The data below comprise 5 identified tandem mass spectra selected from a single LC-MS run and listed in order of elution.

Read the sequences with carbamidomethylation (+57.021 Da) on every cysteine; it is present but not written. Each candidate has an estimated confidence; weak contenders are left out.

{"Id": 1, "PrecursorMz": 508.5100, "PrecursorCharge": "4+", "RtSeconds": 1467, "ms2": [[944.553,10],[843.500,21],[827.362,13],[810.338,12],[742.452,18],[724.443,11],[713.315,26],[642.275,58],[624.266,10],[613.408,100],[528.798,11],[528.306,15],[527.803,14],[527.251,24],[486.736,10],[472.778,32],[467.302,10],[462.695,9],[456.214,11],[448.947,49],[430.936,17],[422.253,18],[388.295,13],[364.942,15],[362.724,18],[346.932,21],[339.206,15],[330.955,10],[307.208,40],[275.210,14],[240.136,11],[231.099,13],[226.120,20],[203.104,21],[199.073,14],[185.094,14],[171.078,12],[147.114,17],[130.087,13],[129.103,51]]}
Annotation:
y1	147.114
y2	275.210
y3	388.295
y5	613.408
y5++	307.208
y6	742.452
y7	843.500
y7++	422.253
y8	944.553
y8++	472.778
y1-H2O	129.103
y1-NH3	130.087
y6-H2O	724.443
y6-H2O++	362.724
y9-H2O++	527.803
b2-H2O	199.073
b4-H2O	456.214
b5-H2O	527.251
b6-H2O	642.275
b7-H2O	713.315
b8-H2O	827.362
int TT-H2O	185.094
int TT	203.104
int PQ	226.120
int TE	231.099
int PQL	339.206
int PQLK	467.302
y9-H2O++ 13C	528.306
Possible sequences:
1. ESEKADANNQTTEPQLKK (0.90)
Modified residues: none; Chemical formula: C83H139N25O34; Share of listed intensity explained: 77%; Protein match: Neutrophil cytosol factor 2 (NCF2, P19878)

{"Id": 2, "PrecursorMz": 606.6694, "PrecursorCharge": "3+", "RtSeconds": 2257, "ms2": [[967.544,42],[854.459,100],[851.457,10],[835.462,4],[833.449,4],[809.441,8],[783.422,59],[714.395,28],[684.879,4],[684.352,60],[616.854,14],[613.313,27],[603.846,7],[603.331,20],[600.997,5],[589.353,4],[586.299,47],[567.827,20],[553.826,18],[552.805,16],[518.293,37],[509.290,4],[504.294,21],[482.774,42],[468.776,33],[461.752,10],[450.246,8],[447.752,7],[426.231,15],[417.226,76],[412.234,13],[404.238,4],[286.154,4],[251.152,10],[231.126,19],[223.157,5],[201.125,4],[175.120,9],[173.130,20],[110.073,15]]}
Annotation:
y1	175.120
y3	450.246
y4	613.313
y5	684.352
y6	783.422
y7	854.459
y8	967.544
y9++	552.805
y10++	616.854
y13++	809.441
b2	201.125
b5	586.299
b6	714.395
b7	851.457
b7++	426.231
b8++	482.774
b9++	518.293
b10++	567.827
b12++	684.879
y2-NH3	286.154
b7-H2O	833.449
b7-H2O++	417.226
b9-H2O++	509.290
a2	173.130
precursor-NH3+++	600.997
int HL-CO	223.157
int HL	251.152
immonium H	110.073
Possible sequences:
1. SINRDKHLAVAYFQR (0.99)
Modified residues: none; Chemical formula: C81H128N26O22; Share of listed intensity explained: 81%; Protein match: Neutrophil cytosol factor 2 (NCF2, P19878)

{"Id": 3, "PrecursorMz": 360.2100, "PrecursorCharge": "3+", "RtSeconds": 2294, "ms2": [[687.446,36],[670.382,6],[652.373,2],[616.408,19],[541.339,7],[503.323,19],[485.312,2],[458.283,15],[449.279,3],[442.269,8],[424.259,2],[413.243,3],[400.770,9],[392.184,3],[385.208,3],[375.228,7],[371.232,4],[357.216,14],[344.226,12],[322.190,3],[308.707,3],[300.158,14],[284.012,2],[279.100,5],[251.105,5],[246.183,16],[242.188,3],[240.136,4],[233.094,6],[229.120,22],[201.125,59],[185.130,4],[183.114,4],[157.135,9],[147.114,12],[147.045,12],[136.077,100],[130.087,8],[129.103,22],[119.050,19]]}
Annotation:
y1	147.114
y3	375.228
y4	503.323
y5	616.408
y5++	308.707
y6	687.446
y6++	344.226
y7++	400.770
y8++	458.283
b2	279.100
b3	392.184
y1-H2O	129.103
y1-NH3	130.087
y2-H2O	242.188
y3-H2O	357.216
y4-H2O	485.312
y8-H2O++	449.279
a2	251.105
int LA-CO	157.135
int LA	185.130
int DL-CO	201.125
int DL	229.120
int DLA	300.158
int DLAI	413.243
immonium Y	136.077
Possible sequences:
1. YDLAIKDLK (0.90)
Modified residues: none; Chemical formula: C50H83N11O15; Share of listed intensity explained: 80%; Protein match: Neutrophil cytosol factor 2 (NCF2, P19878)

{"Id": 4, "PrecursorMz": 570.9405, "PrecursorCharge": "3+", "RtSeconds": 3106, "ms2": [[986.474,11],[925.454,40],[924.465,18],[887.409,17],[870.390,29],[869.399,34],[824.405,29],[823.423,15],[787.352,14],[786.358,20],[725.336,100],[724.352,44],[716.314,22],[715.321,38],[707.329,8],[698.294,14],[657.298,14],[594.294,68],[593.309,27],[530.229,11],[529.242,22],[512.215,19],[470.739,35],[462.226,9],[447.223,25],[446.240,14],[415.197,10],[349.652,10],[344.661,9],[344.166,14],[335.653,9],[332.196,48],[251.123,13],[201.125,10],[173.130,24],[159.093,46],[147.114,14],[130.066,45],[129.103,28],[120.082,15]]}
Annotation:
y1	147.114
y3	332.196
y4	447.223
y5	594.294
y6	725.336
y7	824.405
y8	925.454
b4	415.197
b5	529.242
b6	715.321
b7	786.358
b8	887.409
b9	986.474
y1-H2O	129.103
b5-NH3	512.215
b6-NH3	698.294
b6-NH3++	349.652
b8-H2O	869.399
b8-NH3	870.390
int TV-CO	173.130
int TV	201.125
immonium F	120.082
immonium W	159.093
Possible sequences:
1. KGNDNWATVMFN(deam)GQK (0.99)
Modified residues: deamidation on N12; Chemical formula: C74H111N21O24S; Share of listed intensity explained: 68%; Protein match: Neutrophil cytosol factor 2 (NCF2, P19878)

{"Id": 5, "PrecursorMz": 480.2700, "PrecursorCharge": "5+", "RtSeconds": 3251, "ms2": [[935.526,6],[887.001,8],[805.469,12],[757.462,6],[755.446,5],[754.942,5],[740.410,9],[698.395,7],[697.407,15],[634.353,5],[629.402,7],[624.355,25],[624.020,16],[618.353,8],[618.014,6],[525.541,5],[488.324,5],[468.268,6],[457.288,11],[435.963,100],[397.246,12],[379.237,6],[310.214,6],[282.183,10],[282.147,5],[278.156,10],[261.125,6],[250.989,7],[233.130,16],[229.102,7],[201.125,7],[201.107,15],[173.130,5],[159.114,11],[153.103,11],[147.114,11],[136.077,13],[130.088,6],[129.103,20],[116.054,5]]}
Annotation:
y1	147.114
y2	278.156
y6	740.410
y10++	634.353
y11++	698.395
y12++	754.942
y13++	805.469
y14++	887.001
y15++	935.526
y15+++	624.020
b2	201.125
b4	397.246
y1-H2O	129.103
y1-NH3	130.088
b3-H2O	282.183
b4-H2O	379.237
a2	173.130
immonium Y	136.077
y15+++ 13C	624.355
y12++ 13C	755.446
Possible sequences:
1. LSVPMPYTLKVHYKYTVVMK (0.99)
Modified residues: none; Chemical formula: C114H181N25O27S2; Share of listed intensity explained: 43%; Protein match: Neutrophil cytosol factor 2 (NCF2, P19878)

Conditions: Sampled organism(s): Homo sapiens. Digestion enzyme: trypsin. The fragmentation method was HCD.